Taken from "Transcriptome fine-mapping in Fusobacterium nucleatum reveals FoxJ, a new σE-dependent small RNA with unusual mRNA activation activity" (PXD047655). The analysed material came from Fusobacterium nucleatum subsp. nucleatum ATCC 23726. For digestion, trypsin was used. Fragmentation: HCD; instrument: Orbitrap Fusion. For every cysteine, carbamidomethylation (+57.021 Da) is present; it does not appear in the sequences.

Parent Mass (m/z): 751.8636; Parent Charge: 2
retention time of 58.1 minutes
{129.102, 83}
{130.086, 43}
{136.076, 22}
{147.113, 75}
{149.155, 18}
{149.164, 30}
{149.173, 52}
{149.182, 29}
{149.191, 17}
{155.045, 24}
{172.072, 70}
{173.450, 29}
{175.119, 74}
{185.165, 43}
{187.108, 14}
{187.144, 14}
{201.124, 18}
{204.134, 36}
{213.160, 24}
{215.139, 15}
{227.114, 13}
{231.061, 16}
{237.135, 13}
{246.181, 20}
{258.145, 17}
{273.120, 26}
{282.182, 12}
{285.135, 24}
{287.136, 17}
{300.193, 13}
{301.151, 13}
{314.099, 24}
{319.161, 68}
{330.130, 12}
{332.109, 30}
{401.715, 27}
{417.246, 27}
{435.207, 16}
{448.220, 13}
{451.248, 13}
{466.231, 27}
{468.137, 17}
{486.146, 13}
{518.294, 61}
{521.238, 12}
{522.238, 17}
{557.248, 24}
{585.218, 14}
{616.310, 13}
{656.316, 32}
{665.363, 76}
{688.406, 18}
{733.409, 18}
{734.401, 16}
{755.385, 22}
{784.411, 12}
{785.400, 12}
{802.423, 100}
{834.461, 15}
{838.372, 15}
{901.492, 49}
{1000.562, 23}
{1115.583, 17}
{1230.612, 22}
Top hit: GNTN(+0.98)DVVHFTGNVK
Estimated probability: 99%
Modifications: deamidation on N4; Elemental formula: C64H99N19O23; Theoretical neutral mass: 1501.7161 Da; Error: -2.3 ppm; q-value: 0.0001; Protein match: Organic solvent tolerance-like N-terminal domain-containing protein (HMPREF0397_0632, D5RBP7); Position in protein: 702-715; Organism: Fusobacterium nucleatum; Measured neutral mass: 1501.713 Da
Annotation: y1-18 129.102, y1-17 130.086, y1 147.113, b2-17 155.045, b2 172.072, int N(+0.98)D 231.061, int VH 237.135, y2 246.181, b3 273.120, int HF 285.135, int TN(+0.98)D-18 314.099, int N(+0.98)DV 330.130, int TN(+0.98)D 332.109, y7^2 401.715, y4 417.246, y8^2 451.248, b5-17 486.146, y5 518.294, b6-17 585.218, y6 665.363, y7-18 784.411, y7-17 785.400, y7 802.423, b8 838.372, y8 901.492, y9 1000.562, y10 1115.583, y11 1230.612